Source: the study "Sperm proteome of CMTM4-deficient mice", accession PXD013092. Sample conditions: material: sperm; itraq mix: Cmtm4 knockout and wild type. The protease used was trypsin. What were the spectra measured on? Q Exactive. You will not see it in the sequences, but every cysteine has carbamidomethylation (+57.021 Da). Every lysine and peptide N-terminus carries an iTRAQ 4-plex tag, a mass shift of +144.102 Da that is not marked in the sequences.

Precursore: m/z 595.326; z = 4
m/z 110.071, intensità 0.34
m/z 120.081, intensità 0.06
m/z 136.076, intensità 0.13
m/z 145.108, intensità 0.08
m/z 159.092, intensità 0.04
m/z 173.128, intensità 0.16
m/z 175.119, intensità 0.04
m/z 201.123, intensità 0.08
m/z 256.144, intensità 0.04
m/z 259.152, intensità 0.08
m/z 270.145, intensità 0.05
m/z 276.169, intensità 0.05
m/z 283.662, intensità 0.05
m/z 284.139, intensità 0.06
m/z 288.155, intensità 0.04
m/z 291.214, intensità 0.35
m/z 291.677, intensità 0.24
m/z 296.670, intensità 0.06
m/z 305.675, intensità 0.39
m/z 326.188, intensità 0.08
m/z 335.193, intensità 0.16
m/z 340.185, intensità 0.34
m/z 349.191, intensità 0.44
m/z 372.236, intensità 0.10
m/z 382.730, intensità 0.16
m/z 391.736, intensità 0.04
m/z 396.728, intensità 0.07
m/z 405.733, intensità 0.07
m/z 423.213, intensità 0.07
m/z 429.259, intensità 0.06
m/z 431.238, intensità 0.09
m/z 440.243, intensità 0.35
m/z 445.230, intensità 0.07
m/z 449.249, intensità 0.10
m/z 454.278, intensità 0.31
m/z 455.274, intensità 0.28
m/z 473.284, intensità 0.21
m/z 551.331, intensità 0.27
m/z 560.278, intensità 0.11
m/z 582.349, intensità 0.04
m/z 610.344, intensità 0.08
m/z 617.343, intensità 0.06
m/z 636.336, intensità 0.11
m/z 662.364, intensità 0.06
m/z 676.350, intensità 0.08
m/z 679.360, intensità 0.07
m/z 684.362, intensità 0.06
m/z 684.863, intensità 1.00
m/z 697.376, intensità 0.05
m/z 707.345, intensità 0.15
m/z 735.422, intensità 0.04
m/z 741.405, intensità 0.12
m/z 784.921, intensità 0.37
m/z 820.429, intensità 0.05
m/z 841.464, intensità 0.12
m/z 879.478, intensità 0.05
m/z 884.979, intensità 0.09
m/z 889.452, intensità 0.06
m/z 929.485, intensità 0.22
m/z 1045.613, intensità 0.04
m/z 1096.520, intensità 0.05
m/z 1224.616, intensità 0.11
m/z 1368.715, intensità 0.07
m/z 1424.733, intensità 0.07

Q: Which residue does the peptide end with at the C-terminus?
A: Lysine (K).

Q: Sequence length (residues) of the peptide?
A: A total of 17 residues.

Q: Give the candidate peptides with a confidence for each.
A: NLTHSLSLPWRPNTYYK (confidence 99%)

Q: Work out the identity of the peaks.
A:
y9^2: 684.86
b5^2: 349.19
b4^2: 305.68
y11^2: 784.92
y1: 291.21
b7-H2O^2: 440.24
b5-H2O^2: 340.19
imm. H: 110.07
y2: 454.28
b3-H2O: 455.27
y6: 929.49
b3: 473.28
internal-SL-CO: 173.13
imm. Y: 136.08
y10^2: 741.41
y12^2: 841.46
y8^2: 636.34
b2: 372.24
b7^2: 449.25
y13^2: 884.98
b1: 259.15
y9-NH3^2: 676.35
cleaved tag: 145.11
b4: 610.34
internal-SL: 201.12
b6-H2O^2: 396.73
b5-H2O: 679.36
y9: 1368.72
b6^2: 405.73
y3: 617.34
internal-PW: 284.14
b4-H2O^2: 296.67
b5: 697.38
internal-SLS-H2O: 270.15
b7-H2O: 879.48
internal-PW-CO: 256.14
a4: 582.35
imm. W: 159.09
internal-SLS: 288.16

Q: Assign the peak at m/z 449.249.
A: m/z 449.249 is identified as b7^2, representing the first 7 residues (NLTHSLS), charge 2+.

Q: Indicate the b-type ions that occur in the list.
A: b1, b2, b3, b4, b5, b6 and b7.

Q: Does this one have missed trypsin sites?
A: There are none.

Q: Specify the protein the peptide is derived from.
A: Tektin-3 (Tekt3, Q6X6Z7), residues 41 to 57.